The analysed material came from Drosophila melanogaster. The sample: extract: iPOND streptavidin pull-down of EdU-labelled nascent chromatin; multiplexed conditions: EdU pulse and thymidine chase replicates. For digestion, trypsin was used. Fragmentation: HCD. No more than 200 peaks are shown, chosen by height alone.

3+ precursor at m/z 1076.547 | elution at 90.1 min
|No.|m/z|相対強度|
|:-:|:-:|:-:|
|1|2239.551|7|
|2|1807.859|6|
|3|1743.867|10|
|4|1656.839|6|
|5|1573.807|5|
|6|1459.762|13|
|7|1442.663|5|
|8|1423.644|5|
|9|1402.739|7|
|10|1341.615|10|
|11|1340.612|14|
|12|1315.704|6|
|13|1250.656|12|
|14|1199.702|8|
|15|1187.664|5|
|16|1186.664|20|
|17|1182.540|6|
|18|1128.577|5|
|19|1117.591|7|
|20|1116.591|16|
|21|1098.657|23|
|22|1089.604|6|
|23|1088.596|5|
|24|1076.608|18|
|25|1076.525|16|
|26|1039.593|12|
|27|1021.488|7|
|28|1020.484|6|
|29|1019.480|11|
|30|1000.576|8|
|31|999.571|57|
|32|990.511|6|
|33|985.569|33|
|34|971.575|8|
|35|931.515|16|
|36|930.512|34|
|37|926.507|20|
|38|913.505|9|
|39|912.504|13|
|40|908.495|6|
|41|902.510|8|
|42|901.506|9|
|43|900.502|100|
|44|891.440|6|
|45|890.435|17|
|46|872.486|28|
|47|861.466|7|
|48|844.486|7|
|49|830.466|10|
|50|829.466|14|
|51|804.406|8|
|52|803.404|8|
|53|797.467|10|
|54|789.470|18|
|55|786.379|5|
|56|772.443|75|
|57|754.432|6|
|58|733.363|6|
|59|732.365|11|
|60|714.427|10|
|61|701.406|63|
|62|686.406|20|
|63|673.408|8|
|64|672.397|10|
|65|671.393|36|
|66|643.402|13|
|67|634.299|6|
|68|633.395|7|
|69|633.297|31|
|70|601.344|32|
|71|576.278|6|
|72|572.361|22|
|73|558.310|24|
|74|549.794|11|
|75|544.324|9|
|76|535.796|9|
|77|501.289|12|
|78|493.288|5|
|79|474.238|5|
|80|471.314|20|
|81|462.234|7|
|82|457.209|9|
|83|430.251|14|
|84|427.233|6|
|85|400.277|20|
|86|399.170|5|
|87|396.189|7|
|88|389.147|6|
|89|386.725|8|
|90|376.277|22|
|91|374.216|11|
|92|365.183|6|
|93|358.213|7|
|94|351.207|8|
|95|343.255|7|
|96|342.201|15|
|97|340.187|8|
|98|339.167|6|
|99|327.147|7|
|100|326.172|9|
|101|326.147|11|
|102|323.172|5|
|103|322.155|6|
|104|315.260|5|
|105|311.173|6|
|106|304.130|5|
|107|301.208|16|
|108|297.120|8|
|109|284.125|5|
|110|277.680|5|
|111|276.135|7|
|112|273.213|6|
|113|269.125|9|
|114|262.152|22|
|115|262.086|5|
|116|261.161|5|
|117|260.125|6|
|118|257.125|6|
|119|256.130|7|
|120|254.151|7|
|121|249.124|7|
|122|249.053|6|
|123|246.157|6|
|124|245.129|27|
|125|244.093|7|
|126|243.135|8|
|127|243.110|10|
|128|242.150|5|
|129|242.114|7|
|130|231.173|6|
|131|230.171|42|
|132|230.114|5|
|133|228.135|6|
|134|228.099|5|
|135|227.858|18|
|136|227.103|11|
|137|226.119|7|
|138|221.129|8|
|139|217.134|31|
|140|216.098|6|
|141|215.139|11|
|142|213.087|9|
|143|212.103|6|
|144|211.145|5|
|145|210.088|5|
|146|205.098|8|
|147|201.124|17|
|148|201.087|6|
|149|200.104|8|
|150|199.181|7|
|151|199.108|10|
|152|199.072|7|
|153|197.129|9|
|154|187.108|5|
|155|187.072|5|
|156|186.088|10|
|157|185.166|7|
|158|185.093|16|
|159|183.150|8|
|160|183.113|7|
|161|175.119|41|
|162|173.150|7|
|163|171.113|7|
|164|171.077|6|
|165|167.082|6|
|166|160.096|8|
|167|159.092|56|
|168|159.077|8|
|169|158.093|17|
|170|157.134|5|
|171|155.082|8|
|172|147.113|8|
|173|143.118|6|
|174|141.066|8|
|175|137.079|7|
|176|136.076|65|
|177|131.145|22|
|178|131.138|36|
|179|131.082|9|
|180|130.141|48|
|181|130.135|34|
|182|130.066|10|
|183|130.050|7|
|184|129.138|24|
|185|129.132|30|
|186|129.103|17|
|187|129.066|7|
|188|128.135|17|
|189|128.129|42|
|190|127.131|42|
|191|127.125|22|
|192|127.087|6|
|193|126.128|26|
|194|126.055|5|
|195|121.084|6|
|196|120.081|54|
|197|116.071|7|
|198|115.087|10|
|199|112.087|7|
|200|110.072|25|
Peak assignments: immonium R-17 = 112.087; immonium F = 120.081; immonium F isotope = 121.084; tag reporter = 126.128; tag reporter = 127.125; tag reporter = 127.131; tag reporter = 128.129; tag reporter = 128.135; tag reporter = 129.132; tag reporter = 129.138; tag reporter = 130.135; tag reporter = 130.141; tag reporter = 131.138; tag reporter = 131.145; y1-17 = 158.093; y1 = 175.119; int(GAA) = 200.104; int(IGG) = 228.135; tag ion = 230.171; tag ion isotope = 231.173; int(LGA) = 242.150; y2 = 246.157; a1 = 273.213; b1 = 301.208; int(PFL) = 358.213; y4 = 374.216; b2 = 400.277; b3 = 471.314; y6 = 544.324; b4 = 572.361; y7 = 601.344; a5 = 673.408; b5 = 701.406; y8 = 714.427; b6-18 = 754.432; b6 = 772.443; y9-64 = 797.467; y9 = 861.466; b7 = 900.502; b7 isotope = 901.506; b7 2nd isotope = 902.510; y10-64 = 926.507; a8 = 971.575; y10 = 990.511; b8 = 999.571; b8 isotope = 1000.576; y11-64 = 1039.593; y12-64 = 1186.664; y12-64 isotope = 1187.664; y12 = 1250.656; y13-64 = 1315.704; y14-64 = 1402.739; y15-64 = 1459.762; b13-17 = 1573.807; y18-64 = 1807.859
Best match: [TMT6plex]-AVATEAQVPFLSM[Oxidation]NGSEFIEM[Oxidation]IGGLGAAR
Confidence in the match: confident, 99%
PTMs: a TMT 6/10/11-plex tag on the N-terminus, oxidation on M13 and oxidation on M21 | Cleavages seen: 17 of 28 | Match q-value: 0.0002 | Protein's organism: Drosophila melanogaster | Order not shown by the fragments: P9-E17, F18-I19, G24-L25, G26-A27